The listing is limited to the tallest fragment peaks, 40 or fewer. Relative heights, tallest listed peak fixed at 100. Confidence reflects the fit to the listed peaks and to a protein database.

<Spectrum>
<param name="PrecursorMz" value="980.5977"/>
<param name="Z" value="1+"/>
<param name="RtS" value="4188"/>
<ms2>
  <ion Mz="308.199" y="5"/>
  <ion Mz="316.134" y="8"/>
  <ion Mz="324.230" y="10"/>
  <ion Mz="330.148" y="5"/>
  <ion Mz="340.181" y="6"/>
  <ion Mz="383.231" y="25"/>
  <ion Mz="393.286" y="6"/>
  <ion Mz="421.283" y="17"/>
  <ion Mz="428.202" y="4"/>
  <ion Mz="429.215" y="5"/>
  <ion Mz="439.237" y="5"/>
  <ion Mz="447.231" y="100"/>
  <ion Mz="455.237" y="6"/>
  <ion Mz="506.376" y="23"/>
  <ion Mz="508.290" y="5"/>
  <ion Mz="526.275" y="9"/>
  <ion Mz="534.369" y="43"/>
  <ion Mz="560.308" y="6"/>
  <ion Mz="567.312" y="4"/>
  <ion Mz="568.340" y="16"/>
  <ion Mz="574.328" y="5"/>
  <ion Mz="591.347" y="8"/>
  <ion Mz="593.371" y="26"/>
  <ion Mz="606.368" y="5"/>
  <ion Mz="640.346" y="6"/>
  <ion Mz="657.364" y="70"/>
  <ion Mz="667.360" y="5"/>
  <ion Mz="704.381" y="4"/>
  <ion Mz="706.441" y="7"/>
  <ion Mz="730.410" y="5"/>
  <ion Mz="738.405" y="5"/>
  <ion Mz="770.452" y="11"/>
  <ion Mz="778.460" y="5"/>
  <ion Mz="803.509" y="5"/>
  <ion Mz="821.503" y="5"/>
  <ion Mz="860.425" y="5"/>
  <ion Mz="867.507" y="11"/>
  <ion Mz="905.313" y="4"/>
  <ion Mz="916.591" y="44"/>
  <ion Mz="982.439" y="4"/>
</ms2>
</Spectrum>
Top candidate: LPLPLPM[Oxidation]AL
Confidence: high, 99%
Modifications: oxidation on M7; Elemental formula: C47H81N9O11S; Calculated monoisotopic mass: 979.5776 Da; Backbone bonds with an ion: 6 of 8; Protein: Angiomotin-like protein 1 (AMOTL1, Q8IY63); Residues: 407-415; Protein's organism: Homo sapiens; Order not fixed by the main ion series: P6-M7, A8-L9
Assigned peaks: 447.231 y4, 657.364 y6, 916.591 precursor-CH4SO, 534.369 b5, 593.371 y6-CH4SO, 383.231 y4-CH4SO, 506.376 a5, 421.283 b4, 770.452 y7, 867.507 y8, 324.230 b3, 526.275 internal PLPM[Oxidation]A, 316.134 internal PM[Oxidation]A, 393.286 a4, 560.308 y5, 455.237 internal PLPM[Oxidation], 778.460 b7, 429.215 y4-H2O, 803.509 y8-CH4SO, 308.199 internal PLP

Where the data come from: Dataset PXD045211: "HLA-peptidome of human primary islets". The origin of the sample is Homo sapiens. Recorded for this sample: material: pancreatic islets; clinical group: non-diabetic donor; treatment: none (untreated); extract: HLA class I-bound peptides (W6/32 immunoprecipitation). No digest: the peptides were measured without adding a protease. Acquisition was done on timsTOF SCP.